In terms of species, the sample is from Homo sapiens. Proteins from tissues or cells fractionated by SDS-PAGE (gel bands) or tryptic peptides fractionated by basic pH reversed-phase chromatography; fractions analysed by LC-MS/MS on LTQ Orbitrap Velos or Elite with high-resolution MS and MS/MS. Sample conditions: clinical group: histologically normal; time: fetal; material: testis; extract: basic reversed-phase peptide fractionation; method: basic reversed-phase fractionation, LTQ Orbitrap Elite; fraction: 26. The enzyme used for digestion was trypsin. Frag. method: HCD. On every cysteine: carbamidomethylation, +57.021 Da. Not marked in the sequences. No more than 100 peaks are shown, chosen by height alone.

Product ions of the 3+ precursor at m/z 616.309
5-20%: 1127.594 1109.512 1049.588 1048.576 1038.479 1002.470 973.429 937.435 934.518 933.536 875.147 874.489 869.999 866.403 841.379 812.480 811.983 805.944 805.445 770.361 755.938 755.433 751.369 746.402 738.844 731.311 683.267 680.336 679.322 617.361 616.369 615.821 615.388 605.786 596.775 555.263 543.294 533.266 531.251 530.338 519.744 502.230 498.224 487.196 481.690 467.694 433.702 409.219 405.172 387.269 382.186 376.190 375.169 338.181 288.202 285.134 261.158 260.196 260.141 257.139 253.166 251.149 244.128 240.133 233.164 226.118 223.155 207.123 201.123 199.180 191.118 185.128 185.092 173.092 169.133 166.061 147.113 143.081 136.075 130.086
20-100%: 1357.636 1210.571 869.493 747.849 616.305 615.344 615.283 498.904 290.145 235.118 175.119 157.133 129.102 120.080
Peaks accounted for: [(175.119, "y1"), (290.145, "y2"), (405.172, "y3"), (533.266, "y4"), (680.336, "y5"), (751.369, "y6"), (376.190, "y6²⁺"), (866.403, "y7"), (433.702, "y7²⁺"), (937.435, "y8"), (1038.479, "y9"), (519.744, "y9²⁺"), (1109.512, "y10"), (555.263, "y10²⁺"), (1210.571, "y11"), (605.786, "y11²⁺"), (1357.636, "y12"), (679.322, "y12²⁺"), (747.849, "y13²⁺"), (498.904, "y13³⁺"), (531.251, "y14³⁺"), (143.081, "b1"), (596.775, "y11-H2O²⁺"), (738.844, "y13-H2O²⁺"), (616.305, "parent³⁺"), (226.118, "internal ATA-H2O"), (244.128, "internal ATA"), (382.186, "internal PHF"), (120.080, "imm(F)")]
Peptide: [Carbamyl]-VIPHFTATADAFKDDR
Match confidence: very strong
Modified residues: carbamylation on the N-terminus
Chemical formula: C82H123N23O26
Calculated mass: 1845.9010 Da
Bond coverage: 15 of 15
From protein: Protein disulfide-isomerase A5 (PDIA5, Q14554)
Measured neutral mass: 1845.905 Da
Order taken from the database: none